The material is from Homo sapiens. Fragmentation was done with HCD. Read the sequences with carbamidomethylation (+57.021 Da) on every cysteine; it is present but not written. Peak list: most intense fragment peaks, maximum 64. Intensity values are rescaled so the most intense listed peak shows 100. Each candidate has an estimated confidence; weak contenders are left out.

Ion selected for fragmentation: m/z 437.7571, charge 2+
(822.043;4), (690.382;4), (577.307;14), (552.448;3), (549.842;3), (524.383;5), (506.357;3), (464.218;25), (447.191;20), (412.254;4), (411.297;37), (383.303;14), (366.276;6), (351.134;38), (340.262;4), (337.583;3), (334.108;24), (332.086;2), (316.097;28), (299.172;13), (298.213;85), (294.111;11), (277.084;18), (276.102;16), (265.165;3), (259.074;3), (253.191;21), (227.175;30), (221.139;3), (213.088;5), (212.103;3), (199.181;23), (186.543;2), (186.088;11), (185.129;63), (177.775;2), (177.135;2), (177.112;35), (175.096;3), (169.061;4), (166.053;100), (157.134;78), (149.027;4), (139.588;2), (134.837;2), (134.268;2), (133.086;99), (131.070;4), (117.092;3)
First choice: ALILLGQM[+15.9949], 0.99
Elemental formula: C39H71N9O11S; Precursor error: +0.3 ppm; Explained intensity: 72%; Organism: Homo sapiens; Neutral mass: 873.500 Da
Peak annotations: 157.134 (a2) | 166.053 (y1) | 185.129 (b2) | 186.088 (internal GQ) | 199.181 (internal LI-CO) | 227.175 (internal LI) | 276.102 (y2-H2O) | 277.084 (y2-NH3) | 294.111 (y2) | 298.213 (b3) | 299.172 (internal LGQ) | 334.108 (y3-NH3) | 340.262 (internal LIL) | 351.134 (y3) | 383.303 (a4) | 411.297 (b4) | 412.254 (internal LLGQ) | 447.191 (y4-NH3) | 464.218 (y4) | 524.383 (b5) | 577.307 (y5) | 690.382 (y6)